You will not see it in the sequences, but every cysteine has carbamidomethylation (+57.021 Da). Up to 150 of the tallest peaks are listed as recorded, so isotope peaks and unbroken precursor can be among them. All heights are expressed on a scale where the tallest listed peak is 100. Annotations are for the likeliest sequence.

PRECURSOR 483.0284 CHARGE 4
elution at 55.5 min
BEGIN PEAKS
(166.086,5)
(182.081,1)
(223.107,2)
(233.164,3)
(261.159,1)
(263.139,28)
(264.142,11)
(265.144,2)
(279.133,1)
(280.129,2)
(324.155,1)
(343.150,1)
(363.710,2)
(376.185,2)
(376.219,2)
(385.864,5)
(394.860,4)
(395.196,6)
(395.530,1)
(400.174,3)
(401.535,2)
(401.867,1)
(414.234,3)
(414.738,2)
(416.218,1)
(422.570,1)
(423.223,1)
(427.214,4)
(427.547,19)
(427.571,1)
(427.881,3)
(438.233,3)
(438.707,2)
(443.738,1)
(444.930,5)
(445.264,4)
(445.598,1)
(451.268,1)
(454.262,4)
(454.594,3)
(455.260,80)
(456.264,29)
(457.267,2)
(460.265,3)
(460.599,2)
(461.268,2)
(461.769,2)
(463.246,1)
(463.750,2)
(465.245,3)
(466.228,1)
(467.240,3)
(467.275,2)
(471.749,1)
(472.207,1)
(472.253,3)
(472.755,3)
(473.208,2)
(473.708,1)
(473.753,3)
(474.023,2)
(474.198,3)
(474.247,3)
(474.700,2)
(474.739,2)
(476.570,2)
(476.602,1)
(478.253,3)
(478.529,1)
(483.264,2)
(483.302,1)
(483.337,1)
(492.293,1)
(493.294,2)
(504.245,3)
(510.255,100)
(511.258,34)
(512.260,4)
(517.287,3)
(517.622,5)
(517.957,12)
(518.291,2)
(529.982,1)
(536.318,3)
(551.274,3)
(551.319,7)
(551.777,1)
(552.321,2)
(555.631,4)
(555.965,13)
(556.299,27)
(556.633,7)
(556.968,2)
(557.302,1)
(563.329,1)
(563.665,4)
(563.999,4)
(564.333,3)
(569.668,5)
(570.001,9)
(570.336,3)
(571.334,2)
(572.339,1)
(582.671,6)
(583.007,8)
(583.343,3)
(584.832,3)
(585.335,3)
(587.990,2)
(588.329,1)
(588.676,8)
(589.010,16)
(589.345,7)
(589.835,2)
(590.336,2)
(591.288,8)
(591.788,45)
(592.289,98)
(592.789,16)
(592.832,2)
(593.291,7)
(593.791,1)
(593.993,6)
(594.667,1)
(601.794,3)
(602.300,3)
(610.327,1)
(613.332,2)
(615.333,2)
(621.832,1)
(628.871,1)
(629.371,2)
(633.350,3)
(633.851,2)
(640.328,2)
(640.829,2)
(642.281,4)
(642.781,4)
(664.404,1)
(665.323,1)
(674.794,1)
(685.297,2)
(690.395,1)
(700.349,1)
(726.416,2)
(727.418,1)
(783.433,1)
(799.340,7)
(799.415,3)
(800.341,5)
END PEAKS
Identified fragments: 166.086 y1 +F, 223.107 y2 +G, 324.155 y3 +T, 423.223 y4 +V, 551.319 y5 +K, 664.404 y6 +L, 376.219 y7^2+ +S, 589.835 b11^2+, 633.350 b12^2+ +S, 422.570 b12^3+, 460.265 b13^3+ +L, 569.668 b16^3+ +KVT, 588.676 b17^3+ +G, 478.529 parent-H2O^4+, 460.599 b13^3+ iso1, 552.321 y5 iso1, 570.001 b16^3+ iso1, 570.336 b16^3+ iso2, 589.010 b17^3+ iso1, 589.345 b17^3+ iso2, 590.336 b11^2+ iso1, 633.851 b12^2+ iso1
Ranking:
- VADRRVIVPGDSLKVTGF - 0.90
Molecular formula: C86H145N25O25
Precursor error: +0.1 ppm
Measured neutral mass: 1928.084 Da
Residues whose order the peaks leave open: V1-D11

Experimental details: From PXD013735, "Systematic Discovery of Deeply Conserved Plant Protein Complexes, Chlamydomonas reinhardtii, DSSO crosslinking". The specimen is from Chlamydomonas reinhardtii. Conditions of this sample: run type: fraction series; strain: UTEX 90; material: whole-cell native extract; treatment: DSSO crosslinking (0.5 mM, 1 hour); extract: size exclusion chromatography fraction of native extract; fraction: SEC fraction 6. The digesting enzyme was chymotrypsin. Fragment spectra were generated by CID and measured on Orbitrap Fusion Lumos.